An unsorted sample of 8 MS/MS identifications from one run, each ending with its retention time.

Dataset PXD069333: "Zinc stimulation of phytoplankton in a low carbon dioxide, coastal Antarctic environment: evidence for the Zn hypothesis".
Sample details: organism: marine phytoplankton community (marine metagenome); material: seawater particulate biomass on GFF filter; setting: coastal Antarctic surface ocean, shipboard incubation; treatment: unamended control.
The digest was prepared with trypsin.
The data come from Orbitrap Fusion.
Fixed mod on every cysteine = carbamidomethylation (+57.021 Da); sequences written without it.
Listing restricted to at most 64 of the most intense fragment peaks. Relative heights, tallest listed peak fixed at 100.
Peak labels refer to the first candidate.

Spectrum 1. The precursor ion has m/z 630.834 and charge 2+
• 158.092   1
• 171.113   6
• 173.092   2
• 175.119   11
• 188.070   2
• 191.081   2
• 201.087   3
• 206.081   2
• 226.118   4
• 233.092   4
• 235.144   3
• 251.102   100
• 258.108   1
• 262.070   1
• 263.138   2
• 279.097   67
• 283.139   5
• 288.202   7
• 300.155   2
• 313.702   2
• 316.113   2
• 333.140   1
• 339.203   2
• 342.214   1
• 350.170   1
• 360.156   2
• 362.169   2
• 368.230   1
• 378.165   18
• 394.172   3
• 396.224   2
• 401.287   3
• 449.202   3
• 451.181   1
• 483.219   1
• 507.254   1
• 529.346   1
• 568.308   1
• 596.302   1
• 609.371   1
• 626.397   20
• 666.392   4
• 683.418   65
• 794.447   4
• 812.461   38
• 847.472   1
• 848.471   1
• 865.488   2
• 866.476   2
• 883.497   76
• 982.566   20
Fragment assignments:
* 175.119 = y1
* 288.202 = y2
* 401.287 = y3
* 529.346 = y4
* 626.397 = y5
* 313.702 = y5++
* 683.418 = y6
* 342.214 = y6++
* 812.461 = y7
* 883.497 = y8
* 982.566 = y9
* 279.097 = b2
* 378.165 = b3
* 449.202 = b4
* 158.092 = y1-NH3
* 609.371 = y5-NH3
* 666.392 = y6-NH3
* 794.447 = y7-H2O
* 865.488 = y8-H2O
* 866.476 = y8-NH3
* 360.156 = b3-H2O
* 251.102 = a2
* 350.170 = a3
* 171.113 = internal VA
* 173.092 = internal AE-CO
* 201.087 = internal AE
* 226.118 = internal PQ
* 235.144 = internal YV-CO
* 258.108 = internal AEG
* 263.138 = internal YV
* 283.139 = internal GPQ
* 300.155 = internal VAE
* 339.203 = internal PQI
* 396.224 = internal GPQI
Proposed sequence: DYVAEGPQILR
Posterior probability: 99%
RT (min): 101.4

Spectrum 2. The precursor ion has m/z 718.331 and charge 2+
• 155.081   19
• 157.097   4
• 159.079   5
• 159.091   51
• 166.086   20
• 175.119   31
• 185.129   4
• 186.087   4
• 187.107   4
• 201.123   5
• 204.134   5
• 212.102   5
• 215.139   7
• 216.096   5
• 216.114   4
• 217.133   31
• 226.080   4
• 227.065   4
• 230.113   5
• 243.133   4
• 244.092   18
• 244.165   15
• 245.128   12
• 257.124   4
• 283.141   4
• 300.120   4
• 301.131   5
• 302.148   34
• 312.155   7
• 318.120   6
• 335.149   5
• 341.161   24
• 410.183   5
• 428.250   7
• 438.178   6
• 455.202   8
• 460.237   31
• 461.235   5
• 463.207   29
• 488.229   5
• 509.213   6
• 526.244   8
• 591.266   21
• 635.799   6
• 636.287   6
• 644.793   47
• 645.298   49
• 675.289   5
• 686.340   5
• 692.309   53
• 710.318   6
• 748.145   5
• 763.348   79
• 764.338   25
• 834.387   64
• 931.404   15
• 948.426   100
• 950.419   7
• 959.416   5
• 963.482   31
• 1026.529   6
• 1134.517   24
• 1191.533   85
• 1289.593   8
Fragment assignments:
* 175.119 = y1
* 335.149 = y2
* 463.207 = y4
* 591.266 = y5
* 692.309 = y6
* 763.348 = y7
* 834.387 = y8
* 948.426 = y9
* 1134.517 = y10
* 1191.533 = y11
* 644.793 = y12++
* 245.128 = b2
* 302.148 = b3
* 488.229 = b4
* 318.120 = y2-NH3
* 675.289 = y6-NH3
* 931.404 = y9-NH3
* 636.287 = y12-NH3++
* 217.133 = a2
* 460.237 = a4
* 155.081 = internal PG
* 186.087 = internal NA
* 212.102 = internal TQ-H2O
* 230.113 = internal TQ
* 257.124 = internal NAA
* 301.131 = internal WN
* 341.161 = internal PGW
* 455.202 = internal PGWN
* 526.244 = internal PGWNA
* 159.091 = imm W
* 645.298 = y12++ iso1
Proposed sequence: FPGWNAATQGACR
Posterior probability: 99%
RT (min): 97.3

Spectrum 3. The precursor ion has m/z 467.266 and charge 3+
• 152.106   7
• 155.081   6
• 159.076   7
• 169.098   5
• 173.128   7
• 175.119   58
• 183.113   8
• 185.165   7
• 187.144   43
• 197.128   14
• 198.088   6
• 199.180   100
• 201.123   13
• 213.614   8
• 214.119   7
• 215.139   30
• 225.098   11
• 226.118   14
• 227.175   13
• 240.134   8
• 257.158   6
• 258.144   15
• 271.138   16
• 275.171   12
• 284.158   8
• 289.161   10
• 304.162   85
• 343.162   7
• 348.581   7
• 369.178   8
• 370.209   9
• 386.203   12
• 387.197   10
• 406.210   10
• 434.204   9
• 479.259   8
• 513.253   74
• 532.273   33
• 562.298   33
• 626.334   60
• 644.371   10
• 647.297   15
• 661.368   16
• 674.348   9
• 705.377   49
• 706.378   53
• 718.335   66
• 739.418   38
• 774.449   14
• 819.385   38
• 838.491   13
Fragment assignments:
* 175.119 = y1
* 289.161 = y2
* 213.614 = y3++
* 513.253 = y4
* 626.334 = y5
* 739.418 = y6
* 370.209 = y6++
* 838.491 = y7
* 406.210 = b4
* 562.298 = b6
* 661.368 = b7
* 774.449 = b8
* 214.119 = internal GGV
* 271.138 = internal GGGV
Proposed sequence: KYGGGVVLISHNR
Posterior probability: 99%
RT (min): 47.8

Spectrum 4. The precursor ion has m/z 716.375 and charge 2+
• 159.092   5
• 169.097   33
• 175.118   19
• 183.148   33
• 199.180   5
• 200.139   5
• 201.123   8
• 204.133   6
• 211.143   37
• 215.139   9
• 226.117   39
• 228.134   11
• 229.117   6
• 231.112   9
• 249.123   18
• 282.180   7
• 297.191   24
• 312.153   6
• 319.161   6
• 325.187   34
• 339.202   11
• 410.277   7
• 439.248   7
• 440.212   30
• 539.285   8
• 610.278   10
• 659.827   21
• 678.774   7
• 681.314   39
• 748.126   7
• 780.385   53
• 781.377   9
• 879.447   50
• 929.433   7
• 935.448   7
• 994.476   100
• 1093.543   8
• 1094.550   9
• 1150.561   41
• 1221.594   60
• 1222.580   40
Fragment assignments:
* 175.118 = y1
* 610.278 = y4
* 681.314 = y5
* 780.385 = y6
* 879.447 = y7
* 994.476 = y8
* 1093.543 = y9
* 1150.561 = y10
* 1221.594 = y11
* 659.827 = y12++
* 211.143 = b2
* 282.180 = b3
* 339.202 = b4
* 183.148 = a2
* 169.097 = internal PA
* 226.117 = internal PAG
* 228.134 = internal AGV
* 325.187 = internal PAGV
* 440.212 = internal PAGVD
* 1094.550 = y9 iso1
Proposed sequence: LPAGVDVVAFQCR
Posterior probability: 99%
RT (min): 123.2

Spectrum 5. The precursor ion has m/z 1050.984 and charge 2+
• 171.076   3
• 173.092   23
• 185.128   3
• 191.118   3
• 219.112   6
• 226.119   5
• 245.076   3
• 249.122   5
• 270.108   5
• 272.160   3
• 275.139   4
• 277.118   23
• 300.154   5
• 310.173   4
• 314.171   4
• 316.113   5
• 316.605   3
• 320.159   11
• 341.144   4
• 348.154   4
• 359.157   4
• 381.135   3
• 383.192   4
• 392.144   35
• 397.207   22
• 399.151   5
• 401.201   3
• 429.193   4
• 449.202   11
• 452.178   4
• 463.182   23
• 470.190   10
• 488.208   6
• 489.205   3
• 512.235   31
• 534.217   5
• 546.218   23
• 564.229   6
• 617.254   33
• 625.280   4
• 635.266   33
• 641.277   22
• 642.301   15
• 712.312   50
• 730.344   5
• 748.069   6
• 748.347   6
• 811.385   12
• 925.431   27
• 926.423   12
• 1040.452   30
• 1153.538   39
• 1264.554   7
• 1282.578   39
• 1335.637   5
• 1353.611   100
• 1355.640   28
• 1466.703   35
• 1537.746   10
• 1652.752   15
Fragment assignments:
* 310.173 = y2
* 397.207 = y3
* 512.235 = y4
* 641.277 = y5
* 712.312 = y6
* 811.385 = y7
* 925.431 = y8
* 1040.452 = y9
* 1153.538 = y10
* 1282.578 = y11
* 1353.611 = y12
* 1466.703 = y13
* 1537.746 = y14
* 1652.752 = y15
* 173.092 = b2
* 320.159 = b3
* 449.202 = b4
* 564.229 = b5
* 635.266 = b6
* 748.347 = b7
* 1264.554 = y11-H2O
* 546.218 = b5-H2O
* 617.254 = b6-H2O
* 730.344 = b7-H2O
* 185.128 = internal AI
* 191.118 = internal AF-CO
* 219.112 = internal AF
* 245.076 = internal ED
* 249.122 = internal FE-CO
* 277.118 = internal FE
* 300.154 = internal DAI
* 314.171 = internal IAE
* 316.113 = internal EDA
* 348.154 = internal AFE
* 392.144 = internal FED
* 463.182 = internal AFED
Proposed sequence: TAFEDAIAELDNVAEDSYK
Posterior probability: 99%
RT (min): 200.2

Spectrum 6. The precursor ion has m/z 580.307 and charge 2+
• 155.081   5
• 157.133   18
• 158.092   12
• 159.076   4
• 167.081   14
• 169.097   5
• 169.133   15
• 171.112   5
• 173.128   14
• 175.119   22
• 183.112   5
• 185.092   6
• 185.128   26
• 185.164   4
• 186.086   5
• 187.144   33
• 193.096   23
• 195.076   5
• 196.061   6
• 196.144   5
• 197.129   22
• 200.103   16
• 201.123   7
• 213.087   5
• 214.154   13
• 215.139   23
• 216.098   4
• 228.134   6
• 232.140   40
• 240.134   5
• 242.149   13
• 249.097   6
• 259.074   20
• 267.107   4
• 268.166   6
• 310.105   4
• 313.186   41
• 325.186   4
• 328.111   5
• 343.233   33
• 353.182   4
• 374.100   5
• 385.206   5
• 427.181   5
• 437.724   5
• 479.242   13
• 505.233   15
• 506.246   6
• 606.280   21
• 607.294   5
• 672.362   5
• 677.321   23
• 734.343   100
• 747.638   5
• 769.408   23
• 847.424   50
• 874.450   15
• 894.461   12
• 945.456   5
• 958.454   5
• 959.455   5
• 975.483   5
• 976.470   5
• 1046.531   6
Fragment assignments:
* 175.119 = y1
* 232.140 = y2
* 505.233 = y5
* 606.280 = y6
* 677.321 = y7
* 734.343 = y8
* 847.424 = y9
* 975.483 = y10
* 1046.531 = y11
* 185.128 = b2
* 313.186 = b3
* 158.092 = y1-NH3
* 958.454 = y10-NH3
* 479.242 = y10-H2O++
* 157.133 = a2
* 159.076 = internal SA
* 171.112 = internal LG
* 200.103 = internal AQ
* 214.154 = internal QL-CO
* 242.149 = internal QL
* 959.455 = y10-NH3 iso1
Proposed sequence: LAQLGATSADGR
Posterior probability: 99%
RT (min): 44.0

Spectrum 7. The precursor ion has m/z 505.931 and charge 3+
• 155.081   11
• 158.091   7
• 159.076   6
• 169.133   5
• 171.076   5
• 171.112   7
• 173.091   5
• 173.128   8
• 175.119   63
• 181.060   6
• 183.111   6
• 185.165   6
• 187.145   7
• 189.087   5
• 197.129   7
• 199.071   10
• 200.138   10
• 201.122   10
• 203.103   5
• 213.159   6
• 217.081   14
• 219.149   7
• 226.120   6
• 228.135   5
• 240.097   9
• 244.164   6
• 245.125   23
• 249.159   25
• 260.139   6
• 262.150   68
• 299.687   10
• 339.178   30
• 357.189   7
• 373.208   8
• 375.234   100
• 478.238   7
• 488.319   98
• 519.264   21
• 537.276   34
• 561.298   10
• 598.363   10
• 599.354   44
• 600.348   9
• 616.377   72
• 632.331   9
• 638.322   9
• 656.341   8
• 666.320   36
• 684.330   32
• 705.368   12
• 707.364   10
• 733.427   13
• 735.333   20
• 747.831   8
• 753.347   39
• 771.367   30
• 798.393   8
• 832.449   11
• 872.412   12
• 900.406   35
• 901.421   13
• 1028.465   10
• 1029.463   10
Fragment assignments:
* 175.119 = y1
* 262.150 = y2
* 375.234 = y3
* 488.319 = y4
* 616.377 = y5
* 171.112 = b2
* 771.367 = b7
* 900.406 = b8
* 1028.465 = b9
* 158.091 = y1-NH3
* 245.125 = y2-NH3
* 598.363 = y5-H2O
* 599.354 = y5-NH3
* 299.687 = y5-H2O++
* 753.347 = b7-H2O
* 872.412 = a8
* 173.128 = internal LS-CO
* 183.111 = internal LS-H2O
* 201.122 = internal LS
* 339.178 = internal ERA-H2O
* 357.189 = internal ERA
* 1029.463 = b9 iso1
Proposed sequence: GLDEERAEQLLSR
Posterior probability: 99%
RT (min): 49.0

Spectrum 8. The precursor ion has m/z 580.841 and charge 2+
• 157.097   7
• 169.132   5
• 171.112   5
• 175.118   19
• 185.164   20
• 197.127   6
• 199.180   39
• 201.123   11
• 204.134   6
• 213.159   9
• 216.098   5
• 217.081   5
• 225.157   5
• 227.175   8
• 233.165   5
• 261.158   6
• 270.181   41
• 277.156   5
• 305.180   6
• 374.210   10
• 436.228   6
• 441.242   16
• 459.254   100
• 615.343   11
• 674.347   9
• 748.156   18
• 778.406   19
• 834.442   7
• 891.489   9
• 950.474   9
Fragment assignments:
* 204.134 = y2
* 305.180 = y3
* 459.254 = y5
* 615.343 = y7
* 778.406 = y8
* 891.489 = y9
* 157.097 = b2
* 270.181 = b3
* 441.242 = y5-H2O
* 169.132 = internal VP-CO
* 185.164 = internal VI-CO
* 197.127 = internal VP
* 199.180 = internal IL-CO
* 213.159 = internal VI
* 216.098 = internal GTG
* 227.175 = internal IL
Proposed sequence: GVILYGVPGTGK
Posterior probability: 90%
RT (min): 104.8